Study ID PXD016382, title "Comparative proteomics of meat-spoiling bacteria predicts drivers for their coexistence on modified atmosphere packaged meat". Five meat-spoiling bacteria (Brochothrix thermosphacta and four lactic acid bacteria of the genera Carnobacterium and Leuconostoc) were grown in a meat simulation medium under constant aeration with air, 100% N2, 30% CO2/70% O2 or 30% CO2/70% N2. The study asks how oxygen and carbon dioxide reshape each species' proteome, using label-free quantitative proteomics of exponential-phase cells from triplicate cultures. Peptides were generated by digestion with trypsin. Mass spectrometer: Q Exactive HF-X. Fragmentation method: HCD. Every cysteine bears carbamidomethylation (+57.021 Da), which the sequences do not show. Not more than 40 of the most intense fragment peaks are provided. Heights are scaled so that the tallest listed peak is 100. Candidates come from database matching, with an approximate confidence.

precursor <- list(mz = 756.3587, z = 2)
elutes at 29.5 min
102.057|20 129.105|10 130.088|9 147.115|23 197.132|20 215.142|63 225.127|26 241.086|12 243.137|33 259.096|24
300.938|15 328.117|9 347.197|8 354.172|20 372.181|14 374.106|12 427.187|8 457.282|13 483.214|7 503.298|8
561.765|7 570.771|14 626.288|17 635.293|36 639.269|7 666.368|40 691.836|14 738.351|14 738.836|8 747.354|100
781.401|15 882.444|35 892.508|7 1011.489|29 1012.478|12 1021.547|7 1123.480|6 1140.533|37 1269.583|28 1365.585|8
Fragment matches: 147.115 is y1+ +K, 347.197 is y3+ +AE, 503.298 is y4+ +R, 666.368 is y5+ +Y, 781.401 is y6+ +D, 882.444 is y7+ +T, 1011.489 is y8+ +E, 1140.533 is y9+ +E, 570.771 is y9++, 1269.583 is y10+ +E, 635.293 is y10++, 691.836 is y11++ +L, 243.137 is b2+ +EL, 372.181 is b3+ +E, 129.105 is y1-H2O+, 130.088 is y1-NH3+, 561.765 is y9-H2O++, 626.288 is y10-H2O++, 225.127 is b2-H2O+, 354.172 is b3-H2O+, 483.214 is b4-H2O+, 102.057 is a1+, 215.142 is a2+, 747.354 is precursor-H2O++, 241.086 is int. EE-H2O, 259.096 is int. EE
Proposed peptide: ELEEETDYRAEK
Match probability: 99%
Alternatives: none in contention
Mods: none | Theoretical neutral mass: 1510.6787 Da | Intensity explained: 82% | Bonds covered: 10 of 11 | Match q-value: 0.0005 | Precursor neutral mass: 1510.703 Da